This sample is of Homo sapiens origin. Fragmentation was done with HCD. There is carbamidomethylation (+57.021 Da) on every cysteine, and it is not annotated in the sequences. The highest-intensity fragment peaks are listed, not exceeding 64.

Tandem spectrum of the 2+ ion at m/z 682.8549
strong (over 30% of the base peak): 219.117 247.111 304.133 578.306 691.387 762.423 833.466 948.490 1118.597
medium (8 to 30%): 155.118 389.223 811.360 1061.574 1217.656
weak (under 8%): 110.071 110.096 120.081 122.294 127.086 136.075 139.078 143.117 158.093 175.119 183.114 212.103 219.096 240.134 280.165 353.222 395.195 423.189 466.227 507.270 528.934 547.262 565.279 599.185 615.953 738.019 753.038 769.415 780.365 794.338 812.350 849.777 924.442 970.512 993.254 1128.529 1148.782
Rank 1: M(+15.99)VGIDAAIANAFR (very high, 99%)
Modifications: oxidation on M1; Molecular formula: C59H97N17O18S; Taxon: Homo sapiens; Observed mass: 1363.695 Da; Order not fixed by the main ion series: N10-F12
Fragment annotation:
120.08  F immonium
158.09  y1-NH3
175.12  y1
183.11  b2-CH4SO
219.12  a2
240.13  b3-CH4SO
247.11  b2
304.13  b3
507.27  y4
578.31  y5
691.39  y6
762.42  y7
833.47  y8
948.49  y9
1061.57  y10
1118.60  y11
1217.66  y12